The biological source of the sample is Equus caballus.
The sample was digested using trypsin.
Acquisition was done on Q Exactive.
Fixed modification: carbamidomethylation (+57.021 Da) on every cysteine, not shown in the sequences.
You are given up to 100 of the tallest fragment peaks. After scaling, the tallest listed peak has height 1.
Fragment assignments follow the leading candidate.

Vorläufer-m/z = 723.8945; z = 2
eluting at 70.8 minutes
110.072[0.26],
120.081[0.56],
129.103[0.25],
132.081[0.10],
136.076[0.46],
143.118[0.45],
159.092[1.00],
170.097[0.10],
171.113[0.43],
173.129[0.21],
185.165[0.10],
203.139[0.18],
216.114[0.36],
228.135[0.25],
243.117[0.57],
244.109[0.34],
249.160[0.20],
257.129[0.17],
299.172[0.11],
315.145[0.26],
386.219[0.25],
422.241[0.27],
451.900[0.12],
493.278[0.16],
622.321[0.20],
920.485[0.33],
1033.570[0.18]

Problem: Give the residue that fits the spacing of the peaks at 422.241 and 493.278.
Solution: That is a gap of 71.037, so it matches alanine (A) (residue mass 71.037).

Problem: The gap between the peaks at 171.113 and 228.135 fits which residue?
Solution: Gap: 57.022 | Match: glycine (G) | Residue mass: 57.021

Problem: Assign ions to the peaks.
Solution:
422.24: y3 +FQK
493.28: y4 +A
622.32: y5 +E
920.49: y8 +NAL
1033.57: y9 +I
171.11: b2 +VA
228.14: b3 +G
129.10: y1-18
143.12: a2
216.11: int(GW-28)
244.11: int(GW)
299.17: int(INA)
315.15: int(AGW)
120.08: imm(F)
159.09: imm(W)

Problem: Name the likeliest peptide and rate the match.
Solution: VAGWINALEAFQK
Probability correct: 99%

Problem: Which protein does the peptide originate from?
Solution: Cytosolic non-specific dipeptidase (CNDP2, F7B5P1), residues 137 to 149; number of other genes with the same peptide: 1.